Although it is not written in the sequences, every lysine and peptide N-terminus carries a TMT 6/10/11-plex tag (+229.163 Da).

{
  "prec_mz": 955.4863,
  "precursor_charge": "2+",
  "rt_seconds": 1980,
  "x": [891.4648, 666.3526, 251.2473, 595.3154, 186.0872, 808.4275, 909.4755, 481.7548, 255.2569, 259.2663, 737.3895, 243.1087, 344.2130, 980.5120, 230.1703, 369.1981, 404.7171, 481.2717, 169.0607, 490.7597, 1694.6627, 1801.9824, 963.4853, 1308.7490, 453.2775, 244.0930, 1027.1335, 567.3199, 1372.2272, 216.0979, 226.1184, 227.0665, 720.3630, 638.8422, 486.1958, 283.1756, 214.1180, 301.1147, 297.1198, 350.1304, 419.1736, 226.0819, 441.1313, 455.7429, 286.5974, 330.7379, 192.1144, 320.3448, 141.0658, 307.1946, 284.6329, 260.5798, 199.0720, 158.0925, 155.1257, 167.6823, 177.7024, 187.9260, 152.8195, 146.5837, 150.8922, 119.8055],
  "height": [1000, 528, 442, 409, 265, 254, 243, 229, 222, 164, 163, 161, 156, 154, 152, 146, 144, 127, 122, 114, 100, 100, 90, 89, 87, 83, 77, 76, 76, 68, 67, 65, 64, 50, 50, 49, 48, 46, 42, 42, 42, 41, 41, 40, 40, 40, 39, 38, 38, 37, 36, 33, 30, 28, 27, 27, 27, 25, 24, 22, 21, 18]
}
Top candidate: NHNAAATAVNTLGQGQN (almost certain)
PTMs: only the fixed ones
Precursor mass error: -1.3 ppm
Bond coverage: 8 of 16
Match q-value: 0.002
Precursor neutral mass: 1908.958 Da
Stretches of unproven order: V9-N17
What each peak is: 158.0925 internal NA-CO, 186.0872 internal NA, 214.1180 internal VN, 216.0979 internal NT, 230.1703 intact tag, 243.1087 y2-H2O+, 244.0930 y2-NH3+, 301.1147 y3-NH3+, 344.2130 b1+, 453.2775 a2+, 481.2717 b2+, 481.7548 b8-H2O++, 486.1958 y5-NH3+, 490.7597 b8++, 567.3199 a3+, 595.3154 b3+, 666.3526 b4+, 720.3630 b5-NH3+, 737.3895 b5+, 808.4275 b6+, 891.4648 b7-H2O+, 909.4755 b7+, 963.4853 b8-NH3+, 980.5120 b8+

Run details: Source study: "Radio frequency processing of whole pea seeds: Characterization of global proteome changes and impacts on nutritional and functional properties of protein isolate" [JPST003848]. The sample is from Lathyrus oleraceus subsp. oleraceus. Proteins were subjected to digestion with trypsin. The instrument was Q Exactive.